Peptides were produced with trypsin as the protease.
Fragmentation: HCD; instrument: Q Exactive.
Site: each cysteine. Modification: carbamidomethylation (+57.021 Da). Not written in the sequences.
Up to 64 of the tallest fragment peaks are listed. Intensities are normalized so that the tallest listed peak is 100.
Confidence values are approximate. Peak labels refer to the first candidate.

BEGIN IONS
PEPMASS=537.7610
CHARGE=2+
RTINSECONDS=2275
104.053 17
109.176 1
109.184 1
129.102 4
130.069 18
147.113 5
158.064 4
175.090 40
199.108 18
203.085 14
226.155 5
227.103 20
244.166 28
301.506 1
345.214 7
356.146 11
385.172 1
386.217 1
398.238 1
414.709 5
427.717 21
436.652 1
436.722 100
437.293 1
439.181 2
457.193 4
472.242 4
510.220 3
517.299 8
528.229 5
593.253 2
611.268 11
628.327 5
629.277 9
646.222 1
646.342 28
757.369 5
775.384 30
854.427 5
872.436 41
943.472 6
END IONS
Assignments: 104.053 immonium M, 129.102 y1-H2O, 147.113 y1, 175.090 a2, 199.108 internal TP, 203.085 b2, 226.155 y2-H2O, 227.103 internal PE, 244.166 y2, 345.214 y3, 356.146 internal PEE, 398.238 y4-H2O, 427.717 y8-H2O++, 436.722 y8++, 457.193 internal PEET, 472.242 y9++, 517.299 y5, 528.229 internal PEETA, 628.327 y6-H2O, 629.277 internal PEETAT, 646.342 y6, 757.369 y7-H2O, 775.384 y7, 854.427 y8-H2O, 872.436 y8, 943.472 y9
Candidates: {"MAPEETATPK": 0.99}
Formula: C45H75N11O17S
Theoretical neutral mass: 1073.5063 Da
Precursor error: +1.1 ppm
Share of listed intensity explained: 89%
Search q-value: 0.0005
Neutral mass: 1073.507 Da
Order taken from the database: T6-A7